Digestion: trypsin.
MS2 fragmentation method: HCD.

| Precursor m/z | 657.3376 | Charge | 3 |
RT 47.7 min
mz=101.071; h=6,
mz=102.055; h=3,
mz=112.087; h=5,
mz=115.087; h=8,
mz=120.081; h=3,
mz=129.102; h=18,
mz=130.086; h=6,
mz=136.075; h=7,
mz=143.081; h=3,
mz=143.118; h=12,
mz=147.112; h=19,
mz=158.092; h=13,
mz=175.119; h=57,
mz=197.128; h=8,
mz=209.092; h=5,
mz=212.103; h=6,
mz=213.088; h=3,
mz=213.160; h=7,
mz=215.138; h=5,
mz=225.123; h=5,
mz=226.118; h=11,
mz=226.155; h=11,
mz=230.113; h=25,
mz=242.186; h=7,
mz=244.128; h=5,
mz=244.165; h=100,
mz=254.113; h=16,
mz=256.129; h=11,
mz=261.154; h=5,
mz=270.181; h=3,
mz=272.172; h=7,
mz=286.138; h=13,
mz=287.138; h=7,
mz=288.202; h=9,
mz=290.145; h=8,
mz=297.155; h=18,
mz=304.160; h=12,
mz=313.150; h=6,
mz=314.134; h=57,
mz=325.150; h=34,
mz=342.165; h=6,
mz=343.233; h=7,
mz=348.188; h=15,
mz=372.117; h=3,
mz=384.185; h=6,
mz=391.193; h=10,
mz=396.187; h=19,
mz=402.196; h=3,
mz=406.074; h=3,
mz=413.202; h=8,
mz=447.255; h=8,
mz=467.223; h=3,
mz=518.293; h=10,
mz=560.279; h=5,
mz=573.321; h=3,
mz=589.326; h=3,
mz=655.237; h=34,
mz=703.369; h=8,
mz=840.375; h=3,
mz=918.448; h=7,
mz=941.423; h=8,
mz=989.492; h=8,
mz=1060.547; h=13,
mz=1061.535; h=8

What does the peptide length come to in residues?
Its length is 21 residues.

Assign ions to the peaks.
147.112: y1 +K, 261.154: y2 +N, 348.188: y3 +S, 447.255: y4 +V, 518.293: y5 +A, 589.326: y6 +A, 703.369: y7 +N, 918.448: y9 +SQ, 989.492: y10 +A, 1060.547: y11 +A, 254.113: b3 +[Gln->pyro-Glu]-QAA, 325.150: b4 +A, 396.187: b5 +A, 467.223: b6 +A, 129.102: y1-18, 130.086: y1-17, 244.128: y2-17, 226.118: a3, 297.155: a4, 212.103: internal-AAS-18, 230.113: internal-AAS, 402.196: internal-ATQT, 101.071: immonium Q

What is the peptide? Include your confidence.
[Gln->pyro-Glu]-QAAAAATQTIAASQNAAVSNK
Reliability: near certain

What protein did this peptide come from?
Talin-2 (TLN2, Q9Y4G6), residues 926 to 946.